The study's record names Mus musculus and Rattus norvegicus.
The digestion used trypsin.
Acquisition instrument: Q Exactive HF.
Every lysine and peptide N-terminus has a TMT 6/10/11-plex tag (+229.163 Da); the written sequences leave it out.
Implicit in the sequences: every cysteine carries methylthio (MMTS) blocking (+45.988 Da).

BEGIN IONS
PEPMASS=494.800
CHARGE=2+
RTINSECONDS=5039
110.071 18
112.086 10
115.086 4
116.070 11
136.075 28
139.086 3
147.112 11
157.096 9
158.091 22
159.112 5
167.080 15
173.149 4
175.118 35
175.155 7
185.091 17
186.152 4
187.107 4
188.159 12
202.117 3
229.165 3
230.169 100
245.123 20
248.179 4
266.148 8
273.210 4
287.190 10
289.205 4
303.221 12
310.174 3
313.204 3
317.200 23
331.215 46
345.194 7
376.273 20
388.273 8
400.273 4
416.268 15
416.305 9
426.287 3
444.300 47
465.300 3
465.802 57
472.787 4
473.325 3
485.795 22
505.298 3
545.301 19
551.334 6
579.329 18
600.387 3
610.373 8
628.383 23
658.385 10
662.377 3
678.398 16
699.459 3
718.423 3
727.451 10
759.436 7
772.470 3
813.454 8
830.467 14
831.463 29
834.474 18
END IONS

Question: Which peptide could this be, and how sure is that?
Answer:
1. TLPSVSR - 95%

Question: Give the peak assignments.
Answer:
mz,ion
112.086,immonium R-NH3
158.091,y1-NH3
175.118,y1
230.169,cleaved tag
245.123,y2-NH3
303.221,a1
331.215,b1
416.305,a2
426.287,b2-H2O
444.300,b2
485.795,prec-H2O++
545.301,y5
600.387,a4
610.373,b4-H2O
628.383,b4
658.385,y6
699.459,a5
727.451,b5

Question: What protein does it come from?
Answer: Golgi-associated kinase 1B (Gask1b, Q3UPI1, Mus musculus), residues 289 to 295 (other genes whose proteins hold it: 2).